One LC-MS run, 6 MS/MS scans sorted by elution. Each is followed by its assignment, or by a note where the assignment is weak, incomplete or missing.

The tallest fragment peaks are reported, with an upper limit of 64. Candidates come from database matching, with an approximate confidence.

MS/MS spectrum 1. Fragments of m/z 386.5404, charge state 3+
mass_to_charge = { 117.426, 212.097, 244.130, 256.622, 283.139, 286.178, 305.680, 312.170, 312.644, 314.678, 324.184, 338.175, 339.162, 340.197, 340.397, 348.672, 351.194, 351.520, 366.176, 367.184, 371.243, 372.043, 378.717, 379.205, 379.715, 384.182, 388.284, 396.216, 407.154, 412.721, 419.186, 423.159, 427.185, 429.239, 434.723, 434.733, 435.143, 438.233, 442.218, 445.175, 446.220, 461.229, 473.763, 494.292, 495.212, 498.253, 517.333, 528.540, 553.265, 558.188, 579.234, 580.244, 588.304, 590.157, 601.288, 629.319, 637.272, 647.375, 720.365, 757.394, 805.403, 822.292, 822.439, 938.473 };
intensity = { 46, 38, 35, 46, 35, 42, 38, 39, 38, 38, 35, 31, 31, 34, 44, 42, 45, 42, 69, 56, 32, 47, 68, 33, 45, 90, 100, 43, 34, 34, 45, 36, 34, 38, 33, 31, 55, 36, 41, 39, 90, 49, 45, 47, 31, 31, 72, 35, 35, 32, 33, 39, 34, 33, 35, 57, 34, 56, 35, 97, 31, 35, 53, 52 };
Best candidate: PNATQEELKK
Chance of being right: 0.98
Modifications: none
Explained intensity: 21%
Bond coverage: 5 of 9
Observed mass: 1156.599 Da
Identified fragments: 388.284: y3 | 384.182: b4 | 517.333: y4 | 366.176: b4-H2O | 378.717: y6-H2O++ | 473.763: y8++ | 429.239: y7-H2O++ | 283.139: b3 | 379.205: y6-NH3++ | 495.212: b5-NH3

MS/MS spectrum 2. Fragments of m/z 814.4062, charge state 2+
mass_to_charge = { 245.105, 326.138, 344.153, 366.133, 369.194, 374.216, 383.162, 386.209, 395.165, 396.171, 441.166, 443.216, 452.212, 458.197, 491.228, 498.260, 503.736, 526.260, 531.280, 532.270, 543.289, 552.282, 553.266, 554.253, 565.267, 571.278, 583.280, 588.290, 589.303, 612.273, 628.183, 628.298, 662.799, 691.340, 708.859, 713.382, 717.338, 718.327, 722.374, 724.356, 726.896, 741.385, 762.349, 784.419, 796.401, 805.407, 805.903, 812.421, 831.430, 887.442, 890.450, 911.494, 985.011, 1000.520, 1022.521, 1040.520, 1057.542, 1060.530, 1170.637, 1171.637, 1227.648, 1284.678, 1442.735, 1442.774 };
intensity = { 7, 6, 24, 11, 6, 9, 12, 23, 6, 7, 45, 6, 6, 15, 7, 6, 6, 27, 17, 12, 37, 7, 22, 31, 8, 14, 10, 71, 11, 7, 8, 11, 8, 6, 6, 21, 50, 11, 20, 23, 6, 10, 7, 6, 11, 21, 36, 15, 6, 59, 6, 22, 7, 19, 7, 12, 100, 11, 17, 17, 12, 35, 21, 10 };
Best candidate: unidentified
Observed mass: 1626.798 Da

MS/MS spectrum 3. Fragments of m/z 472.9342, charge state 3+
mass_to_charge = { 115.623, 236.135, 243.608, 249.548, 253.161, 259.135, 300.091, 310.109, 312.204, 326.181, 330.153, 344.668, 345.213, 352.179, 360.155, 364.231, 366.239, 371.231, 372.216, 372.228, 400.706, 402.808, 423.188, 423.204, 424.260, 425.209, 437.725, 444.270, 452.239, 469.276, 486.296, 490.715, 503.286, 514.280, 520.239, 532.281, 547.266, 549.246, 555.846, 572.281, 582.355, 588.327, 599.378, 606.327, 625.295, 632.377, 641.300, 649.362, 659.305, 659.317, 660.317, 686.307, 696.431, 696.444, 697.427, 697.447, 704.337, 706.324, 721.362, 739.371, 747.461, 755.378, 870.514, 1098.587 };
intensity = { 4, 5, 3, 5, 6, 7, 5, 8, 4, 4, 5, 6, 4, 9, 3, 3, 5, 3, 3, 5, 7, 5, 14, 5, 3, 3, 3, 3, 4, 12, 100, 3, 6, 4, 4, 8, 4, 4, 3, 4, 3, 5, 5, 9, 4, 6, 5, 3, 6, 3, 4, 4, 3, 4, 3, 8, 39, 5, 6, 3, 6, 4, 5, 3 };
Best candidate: (cam)-QILHGDPLPLTR
Chance of being right: 0.25
Other possibilities: QILH(cam)GDPLPLTR, probability 0.10; none of these, probability 0.65
Observed mass: 1415.781 Da
Identified fragments (first sequence): 486.296: y4 | 704.337: b6-NH3 | 469.276: y4-NH3 | 606.327: b5 | 352.179: b6-H2O++ | 532.281: b4-NH3 | 259.135: y2-NH3 | 400.706: b7-H2O++ | 721.362: b6 | 503.286: y9++ | 372.228: y3-NH3 | 599.378: y5 | 588.327: b5-H2O | 696.444: y6 | 364.231: internal-ILH | 371.231: y3-H2O | 582.355: y5-NH3

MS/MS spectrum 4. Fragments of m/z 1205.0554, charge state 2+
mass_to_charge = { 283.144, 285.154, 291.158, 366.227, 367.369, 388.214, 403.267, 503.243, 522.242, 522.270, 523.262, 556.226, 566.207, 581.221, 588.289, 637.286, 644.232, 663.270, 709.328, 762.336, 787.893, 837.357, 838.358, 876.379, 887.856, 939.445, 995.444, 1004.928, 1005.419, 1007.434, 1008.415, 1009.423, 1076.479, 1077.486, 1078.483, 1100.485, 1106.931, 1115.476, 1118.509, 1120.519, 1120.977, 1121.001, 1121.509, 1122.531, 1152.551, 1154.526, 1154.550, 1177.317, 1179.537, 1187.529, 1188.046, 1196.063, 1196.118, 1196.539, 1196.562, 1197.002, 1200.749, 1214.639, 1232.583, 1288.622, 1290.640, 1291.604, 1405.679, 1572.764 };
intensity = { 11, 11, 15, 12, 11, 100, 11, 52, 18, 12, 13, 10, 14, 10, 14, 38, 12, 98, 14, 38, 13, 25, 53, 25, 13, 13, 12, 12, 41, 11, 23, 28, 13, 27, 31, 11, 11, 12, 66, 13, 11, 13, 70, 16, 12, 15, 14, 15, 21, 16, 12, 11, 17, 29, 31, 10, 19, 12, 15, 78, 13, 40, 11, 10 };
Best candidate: (cam)-ISYTDAEGNLGLLENVC(cam)DPSGK
Chance of being right: 0.75
Other possibilities: none of these, probability 0.25
Observed mass: 2408.096 Da
Identified fragments: 388.214: y4 | 663.270: y6 | 1288.622: y12 | 1121.509: b10 | 1118.509: y10 | 503.243: y5 | 1005.419: y9 | 1291.604: b12 | 762.336: y7 | 637.286: b5 | 1196.562: prec-NH3++ | 1009.423: b9 isotope | 837.357: b7 | 876.379: y8 | 1008.415: b9 | 522.242: b4 | 291.158: y3 | 1076.479: y20++ | 285.154: internal-GNL | 1100.485: y10-H2O | 1196.063: prec-H2O++ | 1572.764: y15

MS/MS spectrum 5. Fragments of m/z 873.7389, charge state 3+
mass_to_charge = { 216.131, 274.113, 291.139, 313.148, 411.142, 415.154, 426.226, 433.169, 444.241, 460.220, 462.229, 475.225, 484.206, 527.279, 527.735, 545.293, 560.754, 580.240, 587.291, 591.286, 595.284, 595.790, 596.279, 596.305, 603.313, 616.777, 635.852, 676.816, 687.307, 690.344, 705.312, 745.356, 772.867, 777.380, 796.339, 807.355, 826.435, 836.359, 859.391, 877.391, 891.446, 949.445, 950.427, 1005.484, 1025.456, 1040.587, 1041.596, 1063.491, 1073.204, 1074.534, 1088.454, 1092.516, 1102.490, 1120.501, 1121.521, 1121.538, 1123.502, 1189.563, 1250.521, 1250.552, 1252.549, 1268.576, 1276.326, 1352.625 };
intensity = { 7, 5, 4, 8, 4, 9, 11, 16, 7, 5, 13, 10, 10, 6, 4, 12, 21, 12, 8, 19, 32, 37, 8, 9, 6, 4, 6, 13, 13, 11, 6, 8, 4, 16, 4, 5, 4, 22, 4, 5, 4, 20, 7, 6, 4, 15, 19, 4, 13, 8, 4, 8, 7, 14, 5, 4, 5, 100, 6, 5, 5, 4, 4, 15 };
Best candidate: (cam)-SVSLTC(cam)MINGFYPSDISVEWEK
Chance of being right: 0.70
Other possibilities: none of these, probability 0.30
Observed mass: 2618.195 Da
Identified fragments: 1189.563: y10 | 595.790: y10++ isotope | 595.284: y10++ | 836.359: b7 | 949.445: b8 | 591.286: y4 | 777.380: y6 | 1352.625: y11 | 1120.501: b10 | 687.307: b6-H2O | 462.229: y3 | 676.816: y11++ | 545.293: b5 | 426.226: b4-H2O | 690.344: y5 | 1092.516: y9 | 313.148: b3-H2O | 444.241: b4 | 216.131: a2 | 1102.490: b10-H2O | 527.279: b5-H2O | 1005.484: y8 | 705.312: b6 | 1250.552: b11-NH3 | 1063.491: b9

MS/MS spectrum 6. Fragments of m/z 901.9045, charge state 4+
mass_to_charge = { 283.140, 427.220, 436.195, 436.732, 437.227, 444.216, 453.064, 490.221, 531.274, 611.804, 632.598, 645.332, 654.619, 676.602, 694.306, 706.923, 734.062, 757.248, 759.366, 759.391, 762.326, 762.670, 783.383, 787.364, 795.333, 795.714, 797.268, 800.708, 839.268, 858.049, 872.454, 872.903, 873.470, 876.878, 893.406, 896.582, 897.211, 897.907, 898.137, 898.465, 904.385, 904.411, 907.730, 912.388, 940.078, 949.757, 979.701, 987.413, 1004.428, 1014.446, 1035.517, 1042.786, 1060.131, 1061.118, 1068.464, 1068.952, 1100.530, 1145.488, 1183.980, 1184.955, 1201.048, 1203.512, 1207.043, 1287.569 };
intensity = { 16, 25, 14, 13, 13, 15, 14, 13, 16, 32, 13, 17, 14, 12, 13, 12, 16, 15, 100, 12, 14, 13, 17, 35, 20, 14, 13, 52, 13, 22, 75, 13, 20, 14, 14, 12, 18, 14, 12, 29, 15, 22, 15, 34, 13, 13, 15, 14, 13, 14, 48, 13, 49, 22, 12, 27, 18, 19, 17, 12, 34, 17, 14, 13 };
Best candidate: TPEVTC(cam)VVVDVSQDDPEVQFTWYINNEQVR with a calcium ion in place of two protons (+37.947 Da); the site is not settled
Chance of being right: 0.40
Other possibilities: none of these, probability 0.60
Observed mass: 3603.589 Da
Identified fragments: 759.366: y6 | 872.454: y7 | 1035.517: y8 | 787.364: b7 | 427.220: b4 | 1100.530: b10 | 1203.512: y19++ | 645.332: y5 | 436.732: y7++

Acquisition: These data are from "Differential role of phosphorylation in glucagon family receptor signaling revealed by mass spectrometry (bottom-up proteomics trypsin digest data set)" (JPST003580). Origin (species): Homo sapiens. Conditions of this sample: strain: FreeStyle 293-F; material: cells; treatment: vehicle (DMSO); time: 10 min. Digest: trypsin.